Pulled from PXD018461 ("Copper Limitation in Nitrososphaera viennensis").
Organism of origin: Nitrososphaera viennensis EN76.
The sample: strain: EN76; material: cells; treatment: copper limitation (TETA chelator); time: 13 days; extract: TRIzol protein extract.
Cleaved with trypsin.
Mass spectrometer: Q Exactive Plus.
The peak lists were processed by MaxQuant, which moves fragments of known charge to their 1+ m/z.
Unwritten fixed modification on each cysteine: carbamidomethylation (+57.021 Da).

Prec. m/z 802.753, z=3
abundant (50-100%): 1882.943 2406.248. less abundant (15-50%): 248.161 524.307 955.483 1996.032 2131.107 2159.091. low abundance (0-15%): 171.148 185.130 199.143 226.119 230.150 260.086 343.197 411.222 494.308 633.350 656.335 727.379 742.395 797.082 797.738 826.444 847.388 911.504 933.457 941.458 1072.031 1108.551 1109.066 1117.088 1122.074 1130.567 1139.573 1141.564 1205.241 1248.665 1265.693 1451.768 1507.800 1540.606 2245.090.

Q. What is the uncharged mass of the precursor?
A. Applying (m/z − 1.00728) × 3 yields 2405.237 Da.

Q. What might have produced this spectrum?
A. RELQEAVEWPLRYPDLYTK
Confidence: 0.99
Not ruled out: nothing close

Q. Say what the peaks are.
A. 248.161 -> y2, 411.222 -> y3, 524.307 -> y4, 1265.693 -> y10, 633.350 -> y10++, 1451.768 -> y11, 656.335 -> b5, 727.379 -> b6, 826.444 -> b7, 955.483 -> b8, 1141.564 -> b9, 1507.800 -> b12, 1882.943 -> b15, 1996.032 -> b16, 2159.091 -> b17, 1130.567 -> b18++, 230.150 -> y2-H2O, 1248.665 -> y10-NH3, 933.457 -> b15-NH3++, 2131.107 -> a17, 797.082 -> precursor-NH3+++, 2406.248 -> precursor

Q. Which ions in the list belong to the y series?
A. y2, y3, y4, y10 and y11.

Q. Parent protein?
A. AAA family ATPase, CDC48 subfamily protein (cdc48-6, A0A060HU21), residues 460 to 478.

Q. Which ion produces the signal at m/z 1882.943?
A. m/z 1882.943 is identified as b15, representing the first 15 residues (RELQEAVEWPLRYPD), charge 1+.

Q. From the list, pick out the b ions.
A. b5, b6, b7, b8, b9, b12, b15, b16, b17 and b18.